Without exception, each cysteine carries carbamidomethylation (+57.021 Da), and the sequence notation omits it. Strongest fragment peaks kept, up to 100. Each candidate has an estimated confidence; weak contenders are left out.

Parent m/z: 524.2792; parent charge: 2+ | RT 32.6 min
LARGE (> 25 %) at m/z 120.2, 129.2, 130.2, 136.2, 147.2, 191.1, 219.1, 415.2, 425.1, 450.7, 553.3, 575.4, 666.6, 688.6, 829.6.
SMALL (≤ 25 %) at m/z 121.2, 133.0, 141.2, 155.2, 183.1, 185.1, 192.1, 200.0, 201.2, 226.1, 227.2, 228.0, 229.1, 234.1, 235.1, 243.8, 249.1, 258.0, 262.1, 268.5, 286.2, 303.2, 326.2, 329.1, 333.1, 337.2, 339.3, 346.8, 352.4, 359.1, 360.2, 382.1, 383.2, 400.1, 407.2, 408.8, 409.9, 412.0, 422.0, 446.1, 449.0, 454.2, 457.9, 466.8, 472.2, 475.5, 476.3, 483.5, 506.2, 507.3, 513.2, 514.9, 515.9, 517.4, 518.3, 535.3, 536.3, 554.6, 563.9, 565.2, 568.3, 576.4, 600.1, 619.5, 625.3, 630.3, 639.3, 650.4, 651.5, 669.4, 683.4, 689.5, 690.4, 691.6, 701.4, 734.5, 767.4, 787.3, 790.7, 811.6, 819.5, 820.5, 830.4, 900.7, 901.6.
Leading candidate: FAYIKYDK, high
Mods: none; Chemical formula: C52H74N10O13; Calculated monoisotopic mass: 1046.5437 Da; Precursor error: +0.2 ppm; Matched intensity: 35%; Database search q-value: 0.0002; Neutral mass: 1046.544 Da
Fragment matches: y1 (147.2), y2 (262.1), y3 (425.1), y4 (553.3), y5 (666.6), y6 (829.6), y6^2 (415.2), y7^2 (450.7), b2 (219.1), b3 (382.1), y1-H2O (129.2), y3-H2O (407.2), y4-H2O (535.3), y6-H2O (811.6), a2 (191.1), immonium Y (136.2), y6 iso1 (830.4)

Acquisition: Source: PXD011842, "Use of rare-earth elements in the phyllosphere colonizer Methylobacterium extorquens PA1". The analysed material came from Methylorubrum extorquens PA1. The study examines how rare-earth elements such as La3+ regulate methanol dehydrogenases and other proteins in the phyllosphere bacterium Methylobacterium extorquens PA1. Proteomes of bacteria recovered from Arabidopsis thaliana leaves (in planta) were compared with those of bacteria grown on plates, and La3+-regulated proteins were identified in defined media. Conditions of this sample: strain: PA1; material: bacterial cells; setting: in planta (Arabidopsis thaliana phyllosphere). Proteolytic enzyme: trypsin. Note that the data were acquired on Orbitrap Fusion with HCD fragmentation. Fragment m/z values are accurate only to about 0.5.